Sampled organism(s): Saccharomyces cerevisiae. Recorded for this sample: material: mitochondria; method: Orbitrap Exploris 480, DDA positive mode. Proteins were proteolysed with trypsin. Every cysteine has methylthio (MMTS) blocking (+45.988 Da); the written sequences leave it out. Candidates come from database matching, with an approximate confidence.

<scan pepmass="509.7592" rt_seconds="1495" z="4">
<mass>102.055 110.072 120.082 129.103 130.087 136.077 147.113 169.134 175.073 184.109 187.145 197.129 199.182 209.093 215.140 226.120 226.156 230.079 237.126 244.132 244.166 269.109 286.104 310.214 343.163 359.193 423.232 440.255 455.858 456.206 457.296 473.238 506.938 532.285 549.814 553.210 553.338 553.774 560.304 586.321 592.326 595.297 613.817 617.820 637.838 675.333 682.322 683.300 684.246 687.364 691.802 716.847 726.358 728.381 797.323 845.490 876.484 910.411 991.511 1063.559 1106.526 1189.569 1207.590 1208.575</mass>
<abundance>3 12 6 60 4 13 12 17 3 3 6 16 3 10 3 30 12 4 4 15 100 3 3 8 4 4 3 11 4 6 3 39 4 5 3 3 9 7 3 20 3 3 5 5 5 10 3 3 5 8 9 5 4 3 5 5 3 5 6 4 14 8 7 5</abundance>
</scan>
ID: DKPVIIMHGQDDTINDPK
Match probability: 99%
Alternative assignments: n/a
Elemental formula: C87H142N24O30S; Calculated monoisotopic mass: 2035.0044 Da; Precursor mass error: +1.6 ppm; Intensity explained: 71%; Bond coverage: 11 of 17; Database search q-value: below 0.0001; From protein: Monoglyceride lipase (YJU3, P28321); Organism: Saccharomyces cerevisiae; Precursor neutral mass: 2035.008 Da
Identified fragments:
ion	m/z
y1	147.113
y2	244.166
y3	359.193
y4	473.238
y4(2+)	237.126
y5	586.321
y6	687.364
b2	244.132
b4	440.255
b5	553.338
b10(2+)	560.304
b11(2+)	617.820
b12(2+)	675.333
y1-H2O	129.103
y1-NH3	130.087
y2-H2O	226.156
y4-NH3	456.206
b2-H2O	226.120
b4-NH3	423.232
b13-H2O(2+)	716.847
int. PV-CO	169.134
int. TI-CO	187.145
int. PV	197.129
int. TI	215.140
int. ND	230.079
int. MH	269.109
int. PVI	310.214
int. IND	343.163
H immonium	110.072